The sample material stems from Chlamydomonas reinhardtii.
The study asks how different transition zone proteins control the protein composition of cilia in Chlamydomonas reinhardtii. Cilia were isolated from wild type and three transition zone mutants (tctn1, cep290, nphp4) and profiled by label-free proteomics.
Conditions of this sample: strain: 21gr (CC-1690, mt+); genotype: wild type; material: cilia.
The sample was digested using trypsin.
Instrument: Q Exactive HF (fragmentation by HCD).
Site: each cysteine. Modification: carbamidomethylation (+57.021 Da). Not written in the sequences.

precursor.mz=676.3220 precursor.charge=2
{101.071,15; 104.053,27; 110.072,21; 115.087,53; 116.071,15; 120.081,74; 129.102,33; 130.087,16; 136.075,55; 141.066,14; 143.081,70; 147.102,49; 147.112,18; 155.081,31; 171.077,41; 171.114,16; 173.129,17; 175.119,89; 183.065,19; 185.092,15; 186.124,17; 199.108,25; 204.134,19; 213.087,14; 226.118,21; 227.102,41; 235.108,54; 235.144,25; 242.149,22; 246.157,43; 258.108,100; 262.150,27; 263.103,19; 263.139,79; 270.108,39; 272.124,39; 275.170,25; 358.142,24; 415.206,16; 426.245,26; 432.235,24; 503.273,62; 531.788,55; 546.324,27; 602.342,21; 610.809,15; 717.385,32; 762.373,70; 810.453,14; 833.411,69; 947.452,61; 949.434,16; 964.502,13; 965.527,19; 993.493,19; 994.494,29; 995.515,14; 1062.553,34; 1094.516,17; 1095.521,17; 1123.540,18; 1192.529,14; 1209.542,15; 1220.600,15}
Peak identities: 175.119 -> y1, 246.157 -> y2, 432.235 -> y3, 503.273 -> y4, 602.342 -> y5, 762.373 -> y6, 833.411 -> y7, 947.452 -> y8, 1094.516 -> y9, 1209.542 -> y10, 143.081 -> b2, 258.108 -> b3, 415.206 -> y3-NH3, 1192.529 -> y10-NH3, 115.087 -> a2, 120.081 -> immonium F, 1095.521 -> y9+i
Shortlist: {"AADFNACVAWAR": "very likely, 90%"}
Mods: only the fixed ones; Formula: C59H86N18O17S; Theoretical neutral mass: 1350.6139 Da; Precursor error: +11.5 ppm; Explained intensity: 40%; Cleavages seen: 10 of 11; Species: Chlamydomonas reinhardtii; Order not shown by the fragments: none